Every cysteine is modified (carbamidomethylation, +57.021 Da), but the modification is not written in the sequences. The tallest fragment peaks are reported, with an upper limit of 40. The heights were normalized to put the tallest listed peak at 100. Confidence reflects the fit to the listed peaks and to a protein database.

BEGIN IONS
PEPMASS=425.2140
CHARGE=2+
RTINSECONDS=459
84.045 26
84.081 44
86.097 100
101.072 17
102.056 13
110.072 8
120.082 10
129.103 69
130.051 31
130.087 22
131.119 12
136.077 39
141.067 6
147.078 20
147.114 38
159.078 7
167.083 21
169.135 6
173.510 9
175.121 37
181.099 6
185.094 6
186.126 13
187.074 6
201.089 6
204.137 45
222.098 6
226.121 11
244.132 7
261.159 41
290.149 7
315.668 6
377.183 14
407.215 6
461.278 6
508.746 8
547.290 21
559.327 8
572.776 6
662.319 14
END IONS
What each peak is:
ion	m/z
imm(L/I)	86.097
y1-H2O	129.103
imm(K-NH3)	84.081
y2	261.159
y1	147.114
imm(E-H2O)	84.045
y1-NH3	130.087
imm(Q)	101.072
a1	102.056
y2-NH3	244.132
y4	461.278
Assignment: EMQSLNK
ID confidence: good, 95%
Modified residues: none; Calculated mass: 848.4062 Da; Error: +8.5 ppm; Taxon: Saccharomyces cerevisiae; Neutral mass: 848.413 Da; Order taken from the database: E1-Q3, S4-L5

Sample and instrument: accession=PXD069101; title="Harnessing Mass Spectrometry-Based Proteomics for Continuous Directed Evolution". The material is from Saccharomyces cerevisiae. Yeast OrthoRep populations carrying the Arabidopsis methionine synthases AtMS1 or AtMS2 were continuously evolved under rising selenomethionine in methionine-free medium. Label-free untargeted proteomics compared evolved with unevolved (starter) populations of each enzyme to assess target enzyme abundance and host methionine metabolic adaptation. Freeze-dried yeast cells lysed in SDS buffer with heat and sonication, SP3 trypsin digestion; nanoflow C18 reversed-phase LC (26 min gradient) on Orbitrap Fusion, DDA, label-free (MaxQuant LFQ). Digested with trypsin. Peptide fragmentation: HCD.